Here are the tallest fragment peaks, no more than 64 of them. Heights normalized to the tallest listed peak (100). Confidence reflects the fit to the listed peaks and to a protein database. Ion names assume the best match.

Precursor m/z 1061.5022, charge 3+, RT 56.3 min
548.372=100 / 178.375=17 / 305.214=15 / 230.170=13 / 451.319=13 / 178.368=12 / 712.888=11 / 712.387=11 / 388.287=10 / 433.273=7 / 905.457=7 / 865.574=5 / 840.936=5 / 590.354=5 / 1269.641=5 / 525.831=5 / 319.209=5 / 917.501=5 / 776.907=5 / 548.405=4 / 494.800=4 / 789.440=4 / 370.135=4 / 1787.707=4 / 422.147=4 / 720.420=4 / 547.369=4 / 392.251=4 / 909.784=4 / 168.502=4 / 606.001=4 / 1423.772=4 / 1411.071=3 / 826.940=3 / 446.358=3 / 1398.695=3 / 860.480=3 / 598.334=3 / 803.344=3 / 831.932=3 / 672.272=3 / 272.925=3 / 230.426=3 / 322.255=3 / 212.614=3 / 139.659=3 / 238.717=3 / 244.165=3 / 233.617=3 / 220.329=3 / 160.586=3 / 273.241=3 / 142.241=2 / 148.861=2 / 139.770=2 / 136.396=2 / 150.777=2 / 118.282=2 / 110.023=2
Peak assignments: 451.319: y1 +K[+304.2071]; 548.372: y2 +P; 720.420: y4 +GD; 433.273: b1 +[+304.2071]-Q; 865.574: b2 +K[+304.2071]; 525.831: b4^2 +AN; 590.354: b5^2 +E; 1423.772: b7 +ED; 712.387: b7^2; 776.907: b8^2 +E; 840.936: b9^2 +Q; 905.457: b10^2 +E; 789.440: y5-H3PO4; 860.480: y6-H3PO4; 917.501: y7-H3PO4; 831.932: b9-H2O^2; 305.214: tag ion; 712.888: b7^2 M+1
Possible sequences:
1. [+304.2071]-QK[+304.2071]ANEEDEQEEGGDGAS[+79.9663]GDPK[+304.2071] [near certain]
PTMs: a TMTpro tag on the N-terminus, a TMTpro tag on K2, phosphorylation on S17 and a TMTpro tag on K21
Formula: C109[13C]21H208N29[15N]6O54P
Calculated monoisotopic mass: 3181.4870 Da

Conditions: The biological material was derived from Mus musculus. Recorded for this sample: material: pancreas tissue; extract: phosphopeptide enrichment (Fe-NTA). Proteolysis was carried out with trypsin. Acquisition: HCD on Orbitrap Fusion Lumos.